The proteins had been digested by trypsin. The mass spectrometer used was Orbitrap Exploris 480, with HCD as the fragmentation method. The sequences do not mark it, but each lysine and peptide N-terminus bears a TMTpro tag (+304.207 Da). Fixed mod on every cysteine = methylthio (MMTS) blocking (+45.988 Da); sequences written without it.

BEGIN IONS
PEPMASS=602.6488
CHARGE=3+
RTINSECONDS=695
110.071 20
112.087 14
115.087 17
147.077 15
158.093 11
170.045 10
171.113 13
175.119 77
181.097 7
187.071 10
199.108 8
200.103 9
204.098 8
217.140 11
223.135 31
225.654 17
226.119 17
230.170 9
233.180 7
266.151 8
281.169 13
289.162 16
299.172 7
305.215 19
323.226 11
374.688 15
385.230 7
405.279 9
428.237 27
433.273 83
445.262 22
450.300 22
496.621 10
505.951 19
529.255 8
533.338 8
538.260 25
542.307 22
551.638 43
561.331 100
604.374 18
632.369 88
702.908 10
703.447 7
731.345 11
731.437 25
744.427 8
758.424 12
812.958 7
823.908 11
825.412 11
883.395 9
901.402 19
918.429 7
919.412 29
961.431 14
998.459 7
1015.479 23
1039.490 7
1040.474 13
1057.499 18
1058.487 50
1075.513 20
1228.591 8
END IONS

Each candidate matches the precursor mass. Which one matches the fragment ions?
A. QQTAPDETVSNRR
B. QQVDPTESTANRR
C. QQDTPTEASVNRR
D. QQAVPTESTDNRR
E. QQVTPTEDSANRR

Answer D: QQAVPTESTDNRR.

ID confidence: 99%
Peak labels: 112.087 is imm. R-NH3, 158.093 is y1-NH3, 171.113 is internal AV, 175.119 is y1, 181.097 is internal PT-H2O, 199.108 is internal PT, 200.103 is internal QA, 223.135 is y3²⁺, 299.172 is internal QAV, 305.215 is cleaved tag, 374.688 is y6²⁺, 405.279 is a1, 428.237 is y3-NH3, 433.273 is b1, 445.262 is y3, 529.255 is y9-H2O²⁺, 533.338 is a2, 538.260 is y9²⁺, 561.331 is b2, 604.374 is a3, 632.369 is b3, 703.447 is a4, 731.345 is y6-NH3, 731.437 is b4, 961.431 is y8-NH3, 1057.499 is y9-H2O, 1058.487 is y9-NH3, 1075.513 is y9, 1228.591 is y11-NH3